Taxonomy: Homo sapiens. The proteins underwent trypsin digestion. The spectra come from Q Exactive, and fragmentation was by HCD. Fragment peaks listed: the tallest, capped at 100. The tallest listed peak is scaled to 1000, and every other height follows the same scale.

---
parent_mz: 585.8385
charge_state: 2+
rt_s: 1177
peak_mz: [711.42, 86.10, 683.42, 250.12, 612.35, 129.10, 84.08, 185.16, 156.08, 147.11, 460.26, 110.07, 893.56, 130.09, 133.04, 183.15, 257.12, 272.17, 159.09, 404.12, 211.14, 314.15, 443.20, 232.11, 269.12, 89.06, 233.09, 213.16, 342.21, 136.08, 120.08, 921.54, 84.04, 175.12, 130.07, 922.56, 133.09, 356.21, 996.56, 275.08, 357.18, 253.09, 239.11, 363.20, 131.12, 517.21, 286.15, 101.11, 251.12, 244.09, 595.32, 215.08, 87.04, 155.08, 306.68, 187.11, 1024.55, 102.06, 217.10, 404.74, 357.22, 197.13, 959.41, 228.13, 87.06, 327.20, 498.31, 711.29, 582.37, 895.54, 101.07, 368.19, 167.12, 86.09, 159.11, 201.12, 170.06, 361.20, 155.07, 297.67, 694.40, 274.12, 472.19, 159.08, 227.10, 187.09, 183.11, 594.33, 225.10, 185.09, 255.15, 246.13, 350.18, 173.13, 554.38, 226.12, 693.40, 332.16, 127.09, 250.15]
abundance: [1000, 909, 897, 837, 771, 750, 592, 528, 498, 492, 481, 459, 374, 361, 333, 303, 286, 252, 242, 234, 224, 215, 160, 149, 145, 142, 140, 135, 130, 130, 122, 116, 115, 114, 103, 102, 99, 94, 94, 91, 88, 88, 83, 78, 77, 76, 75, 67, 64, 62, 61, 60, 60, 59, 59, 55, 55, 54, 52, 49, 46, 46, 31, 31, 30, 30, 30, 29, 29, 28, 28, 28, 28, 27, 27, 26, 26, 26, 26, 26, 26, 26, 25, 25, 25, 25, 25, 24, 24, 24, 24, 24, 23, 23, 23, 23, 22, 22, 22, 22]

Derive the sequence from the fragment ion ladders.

Neutral mass 1169.662 Da (precursor m/z 585.8385, 2+).

From a start of water plus a proton (19.018), the y ions read from the C-terminal end:
y1 147.11: +128.09 = K
y2 250.12: +103.01 = C
y3 363.20: +113.08 = L/I
y4 460.26: +97.06 = P
How far from the last y ion to MH+? 710.41 = residues not identified by this step

Start at 1.007 (a proton) and follow the b series from the N-terminus:
b2 286.15: +285.14 = a gap, perhaps E + R, or V + W
b4 498.31: +212.16 = a gap, perhaps L/I + V
b5 612.35: +114.04 = N
b6 711.42: +99.07 = V
b8 921.54: +210.12 = a gap, perhaps L/I + P
b9 1024.55: +103.01 = C
(MH+ - H2O) less the final b ion: 128.11 = K

The steps fix [gap 285.14][gap 212.16]NVPLCK, where a mass stands for residues that they leave open. L stands for leucine or isoleucine, which have the same mass.

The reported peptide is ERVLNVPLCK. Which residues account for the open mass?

285.14 = ER (calculated 285.144)
212.16 = VL (calculated 212.152)
The whole peptide comes to 1169.659 Da, against 1169.662 measured.

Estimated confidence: 0.99
Peak labels: E-H2O immonium = 84.04, K-NH3 immonium = 84.08, L/I immonium = 86.10, N immonium = 87.06, K immonium = 101.11, a(1) = 102.06, y(1)-H2O = 129.10, y(1)-NH3 = 130.09, y(1) = 147.11, y(2)-H2O = 232.11, y(2)-NH3 = 233.09, y(2) = 250.12, b(2)-NH3 = 269.12, b(2) = 286.15, b(5)-H2O++ = 297.67, b(5)++ = 306.68, internal PLC = 314.15, internal VLN = 327.20, b(6)++ = 356.21, a(3) = 357.22, y(3) = 363.20, b(3)-NH3 = 368.19, b(7)++ = 404.74, y(4) = 460.26, b(4) = 498.31, b(5)-H2O = 594.33, b(5)-NH3 = 595.32, b(5) = 612.35, a(6) = 683.42, b(6)-H2O = 693.40, b(6)-NH3 = 694.40, b(6) = 711.42, a(8) = 893.56, b(8) = 921.54, a(9) = 996.56, b(9) = 1024.55